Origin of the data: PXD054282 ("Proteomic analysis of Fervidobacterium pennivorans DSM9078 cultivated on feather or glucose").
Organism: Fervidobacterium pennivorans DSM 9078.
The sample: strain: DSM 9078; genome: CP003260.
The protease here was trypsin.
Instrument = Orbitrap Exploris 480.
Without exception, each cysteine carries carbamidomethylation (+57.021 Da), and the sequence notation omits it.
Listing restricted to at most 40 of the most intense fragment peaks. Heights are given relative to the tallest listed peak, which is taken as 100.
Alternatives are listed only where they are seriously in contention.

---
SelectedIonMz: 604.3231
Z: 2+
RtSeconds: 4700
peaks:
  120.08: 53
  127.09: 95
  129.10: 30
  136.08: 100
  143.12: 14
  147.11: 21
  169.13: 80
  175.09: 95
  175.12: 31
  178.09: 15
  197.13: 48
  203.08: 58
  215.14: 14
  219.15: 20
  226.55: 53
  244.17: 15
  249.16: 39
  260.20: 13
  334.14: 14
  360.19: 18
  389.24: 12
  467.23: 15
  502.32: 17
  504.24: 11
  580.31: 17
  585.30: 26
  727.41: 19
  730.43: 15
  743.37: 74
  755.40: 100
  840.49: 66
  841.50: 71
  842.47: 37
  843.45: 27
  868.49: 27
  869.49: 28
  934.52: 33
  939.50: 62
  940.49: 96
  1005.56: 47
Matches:
  AMAGFEVIELK, 99%
Mods: none; Protein match: Probable glycine dehydrogenase (decarboxylating) subunit 2 (gcvPB, H9UCE6); Residues: 172-182; Protein's organism: Fervidobacterium pennivorans; Neutral mass: 1206.632 Da; Specificity: one end was not made by the enzyme
Peak labels: 120.08 is immonium F | 129.10 is y1-H2O | 147.11 is y1 | 175.09 is a2 | 203.08 is b2 | 260.20 is y2 | 334.14 is internal GFE | 389.24 is y3 | 502.32 is y4 | 730.43 is y6 | 934.52 is y8 | 1005.56 is y9